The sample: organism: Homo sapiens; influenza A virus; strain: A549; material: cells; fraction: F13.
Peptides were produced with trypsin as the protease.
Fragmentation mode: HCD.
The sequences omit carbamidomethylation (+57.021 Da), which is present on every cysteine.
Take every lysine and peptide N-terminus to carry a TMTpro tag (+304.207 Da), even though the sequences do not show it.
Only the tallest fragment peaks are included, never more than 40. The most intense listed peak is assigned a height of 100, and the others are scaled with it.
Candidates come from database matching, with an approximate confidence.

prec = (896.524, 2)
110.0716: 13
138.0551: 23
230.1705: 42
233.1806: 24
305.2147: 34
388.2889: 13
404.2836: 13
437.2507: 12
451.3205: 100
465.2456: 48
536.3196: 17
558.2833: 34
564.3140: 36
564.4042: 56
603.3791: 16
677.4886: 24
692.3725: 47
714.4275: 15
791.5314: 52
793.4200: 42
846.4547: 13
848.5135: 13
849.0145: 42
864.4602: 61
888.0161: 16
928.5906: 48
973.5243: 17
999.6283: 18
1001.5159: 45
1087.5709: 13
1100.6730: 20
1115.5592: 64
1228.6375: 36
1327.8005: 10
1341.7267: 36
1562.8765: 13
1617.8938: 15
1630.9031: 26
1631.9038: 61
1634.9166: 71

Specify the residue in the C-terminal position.
K, that is, lysine.

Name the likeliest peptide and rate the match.
CVQTAHNILK 0.99

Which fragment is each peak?
110.07 imm(H); 305.21 cleaved tag; 437.25 a1; 451.32 y1; 465.25 b1; 536.32 a2; 558.28 b7++; 564.31 b2; 564.40 y2; 677.49 y3; 692.37 b3; 791.53 y4; 793.42 b4; 846.45 b5-H2O; 864.46 b5; 888.02 p-NH3++; 928.59 y5; 973.52 a6; 999.63 y6; 1001.52 b6; 1087.57 a7; 1100.67 y7; 1115.56 b7; 1228.64 b8; 1327.80 y9; 1341.73 b9

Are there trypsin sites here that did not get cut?
No site was missed.

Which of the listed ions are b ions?
b1, b2, b3, b4, b5, b6, b7, b8 and b9.

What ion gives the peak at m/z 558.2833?
For m/z 558.2833, the assignment is b7++: the first 7 residues (CVQTAHN), charge 2+.

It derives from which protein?
Ubiquitin-associated and SH3 domain-containing protein B (UBASH3B, Q8TF42, Homo sapiens), residues 474 to 483.